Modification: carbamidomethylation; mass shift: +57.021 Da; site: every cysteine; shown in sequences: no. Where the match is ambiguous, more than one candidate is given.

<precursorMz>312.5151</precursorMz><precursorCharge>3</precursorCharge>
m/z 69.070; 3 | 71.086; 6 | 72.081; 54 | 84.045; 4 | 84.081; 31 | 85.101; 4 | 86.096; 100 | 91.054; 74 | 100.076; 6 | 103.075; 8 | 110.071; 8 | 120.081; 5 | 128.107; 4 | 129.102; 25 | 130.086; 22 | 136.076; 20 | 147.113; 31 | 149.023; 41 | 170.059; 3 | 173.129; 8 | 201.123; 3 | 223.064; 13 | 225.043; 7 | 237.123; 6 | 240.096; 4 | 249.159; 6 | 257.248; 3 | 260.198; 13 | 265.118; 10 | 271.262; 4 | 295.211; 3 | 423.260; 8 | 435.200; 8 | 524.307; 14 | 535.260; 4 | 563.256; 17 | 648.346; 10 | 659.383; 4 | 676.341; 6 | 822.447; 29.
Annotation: 147.113 [y1 +K] | 260.198 [y2 +L] | 659.383 [y5 +RDQ] | 822.447 [y6 +Y] | 676.341 [b5] | 129.102 [y1-H2O] | 130.086 [y1-NH3] | 249.159 [a2] | 648.346 [a5] | 435.200 [internal-YRD] | 563.256 [internal-YRDQ] | 84.045 [immonium Q-NH3] | 84.081 [immonium K-NH3] | 86.096 [immonium L/I] | 136.076 [immonium Y]
Best candidate: LYRDQLK
ID confidence: 95%
Modified residues: none; Molecular formula: C42H70N12O12; Theoretical neutral mass: 934.5236 Da; Precursor mass error: -0.2 ppm; Intensity explained: 52%; Backbone bonds with an ion: 4 of 6; Precursor neutral mass: 934.523 Da

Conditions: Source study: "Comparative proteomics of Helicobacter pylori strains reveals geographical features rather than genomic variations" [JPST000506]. The sample: organism: Helicobacter pylori. enzyme=trypsin.